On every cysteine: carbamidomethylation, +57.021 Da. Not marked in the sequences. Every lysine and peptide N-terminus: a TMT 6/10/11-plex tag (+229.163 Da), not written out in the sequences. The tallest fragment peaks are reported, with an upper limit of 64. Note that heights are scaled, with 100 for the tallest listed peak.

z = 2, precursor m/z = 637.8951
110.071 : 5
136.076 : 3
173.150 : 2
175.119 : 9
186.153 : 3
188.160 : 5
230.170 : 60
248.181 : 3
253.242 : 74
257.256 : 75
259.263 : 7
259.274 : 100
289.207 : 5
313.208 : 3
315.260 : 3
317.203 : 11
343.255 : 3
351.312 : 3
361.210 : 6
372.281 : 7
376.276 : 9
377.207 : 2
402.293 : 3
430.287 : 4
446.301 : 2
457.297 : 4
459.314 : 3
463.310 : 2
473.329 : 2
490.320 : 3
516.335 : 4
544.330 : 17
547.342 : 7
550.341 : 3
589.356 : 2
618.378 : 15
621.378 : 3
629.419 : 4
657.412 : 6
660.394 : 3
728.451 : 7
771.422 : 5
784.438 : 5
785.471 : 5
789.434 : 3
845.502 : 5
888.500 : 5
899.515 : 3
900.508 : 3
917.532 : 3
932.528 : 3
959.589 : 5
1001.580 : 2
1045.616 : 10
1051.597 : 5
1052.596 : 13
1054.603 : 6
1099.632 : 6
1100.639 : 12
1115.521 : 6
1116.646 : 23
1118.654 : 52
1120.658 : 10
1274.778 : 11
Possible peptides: {"SLNIAGNK": 0.90}
PTMs: only the fixed ones
Mass error: -0.3 ppm
Precursor neutral mass: 1273.776 Da
Fragment assignments: 230.170 = cleaved tag; 289.207 = a1; 317.203 = b1; 376.276 = y1; 402.293 = a2; 430.287 = b2; 490.320 = y2; 516.335 = a3; 544.330 = b3; 547.342 = y3; 618.378 = y4; 629.419 = a4; 657.412 = b4; 728.451 = b5; 785.471 = b6; 845.502 = y6; 899.515 = b7; 1274.778 = precursor

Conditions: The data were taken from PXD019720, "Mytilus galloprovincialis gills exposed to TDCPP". Sample: Mytilus galloprovincialis. Recorded for this sample: run type: fraction series; material: gills; mixed conditions: control, solvent control (acetone) and TDCPP 10 µg/L at 7 and 28 days; extract: high pH reversed-phase peptide fraction; fraction: fraction 7. Enzyme used for proteolysis: trypsin. Measured on LTQ Orbitrap Elite.